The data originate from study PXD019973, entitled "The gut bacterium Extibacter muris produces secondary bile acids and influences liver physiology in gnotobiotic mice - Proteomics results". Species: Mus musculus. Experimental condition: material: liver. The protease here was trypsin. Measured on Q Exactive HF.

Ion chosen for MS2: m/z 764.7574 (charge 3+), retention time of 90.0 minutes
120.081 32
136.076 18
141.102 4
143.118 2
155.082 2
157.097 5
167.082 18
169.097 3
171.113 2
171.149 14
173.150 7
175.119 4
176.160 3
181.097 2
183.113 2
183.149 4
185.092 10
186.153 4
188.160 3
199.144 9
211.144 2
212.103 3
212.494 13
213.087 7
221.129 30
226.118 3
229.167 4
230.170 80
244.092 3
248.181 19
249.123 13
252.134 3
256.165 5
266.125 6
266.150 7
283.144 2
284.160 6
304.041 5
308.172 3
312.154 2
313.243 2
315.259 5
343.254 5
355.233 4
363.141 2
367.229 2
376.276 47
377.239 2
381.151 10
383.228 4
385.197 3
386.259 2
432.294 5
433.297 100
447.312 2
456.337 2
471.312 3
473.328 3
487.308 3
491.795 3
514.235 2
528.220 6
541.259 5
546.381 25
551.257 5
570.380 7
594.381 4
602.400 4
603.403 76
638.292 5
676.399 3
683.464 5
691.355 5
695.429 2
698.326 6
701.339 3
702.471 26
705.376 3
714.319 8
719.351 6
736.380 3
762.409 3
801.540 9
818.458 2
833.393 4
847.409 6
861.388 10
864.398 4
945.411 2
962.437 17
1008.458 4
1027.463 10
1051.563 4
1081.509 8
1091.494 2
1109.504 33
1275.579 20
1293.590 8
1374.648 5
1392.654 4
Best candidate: TFYGLHQDFPSVVVVGLGK[TMT6plex] - 99%
Chemical formula: C106[13C]4H167N24[15N]O28
Calculated monoisotopic mass: 2291.2517 Da
Mass error: -0.6 ppm
Intensity explained: 74%
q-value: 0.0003
Protein: Cytosol aminopeptidase (Lap3, Q9CPY7)
Protein positions: 85-103
Neutral mass: 2291.250 Da
Ions assigned:
m/z 120.081: imm(F)
m/z 136.076: imm(Y)
m/z 143.118: int(GL-CO)
m/z 157.097: int(VG)
m/z 167.082: int(PS-H2O)
m/z 171.113: int(GL)
m/z 171.149: int(VV-CO)
m/z 185.092: int(PS)
m/z 199.144: int(VV)
m/z 221.129: a2
m/z 230.170: tag ion
m/z 244.092: int(QD)
m/z 249.123: b2
m/z 256.165: int(VVG)
m/z 266.125: int(HQ)
m/z 266.150: int(PSV-H2O)
m/z 284.160: int(PSV)
m/z 308.172: int(GLH)
m/z 355.233: int(VVVG)
m/z 376.276: y1
m/z 381.151: int(HQD)
m/z 383.228: int(PSVV)
m/z 433.297: y2
m/z 528.220: int(HQDF)
m/z 546.381: y3
m/z 603.403: y4
m/z 638.292: b11-H2O 2+
m/z 691.355: a6
m/z 701.339: b6-H2O
m/z 702.471: y5
m/z 719.351: b6
m/z 801.540: y6
m/z 847.409: b7
m/z 945.411: b8-NH3
m/z 962.437: b8
m/z 1081.509: a9
m/z 1091.494: b9-H2O
m/z 1109.504: b9
m/z 1275.579: b11-H2O
m/z 1293.590: b11
m/z 1374.648: b12-H2O
m/z 1392.654: b12